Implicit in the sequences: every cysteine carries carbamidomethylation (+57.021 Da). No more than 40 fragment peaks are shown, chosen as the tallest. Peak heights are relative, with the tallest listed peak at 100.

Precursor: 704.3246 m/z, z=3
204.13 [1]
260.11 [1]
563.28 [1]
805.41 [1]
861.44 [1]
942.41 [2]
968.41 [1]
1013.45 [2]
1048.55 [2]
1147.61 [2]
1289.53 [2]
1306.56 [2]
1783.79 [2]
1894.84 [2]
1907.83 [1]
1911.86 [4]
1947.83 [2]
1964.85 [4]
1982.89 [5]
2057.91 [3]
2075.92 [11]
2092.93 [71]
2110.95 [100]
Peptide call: QAQQERDELADEIANSSGK with a sodium ion in place of a proton (+21.982 Da); the site is not settled
Match confidence: 40%
Runners-up: none found
Precursor neutral mass: 2109.952 Da
Ions assigned:
mz,ion
2110.95,prec
1982.89,y18
1911.86,y17
1964.85,b18
1783.79,y16
1289.53,b11-NH3
1894.84,y17-NH3
1306.56,b11
942.41,y9
1947.83,b18-NH3
1013.45,y10
968.41,b8-NH3
563.28,y6
805.41,y8
1907.83,b17
204.13,y2

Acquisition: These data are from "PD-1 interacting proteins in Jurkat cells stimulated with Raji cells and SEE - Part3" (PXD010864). The sample derives from Homo sapiens. Recorded for this sample: strain: Jurkat T cells with Raji B cells; material: cell lysate; extract: Strep-Tactin affinity purification of PD-1 complexes. Cleavage enzyme: trypsin. The peptides were measured on Orbitrap Fusion Lumos. Processing: isotope clusters collapsed and converted to charge 1; other peaks left as measured.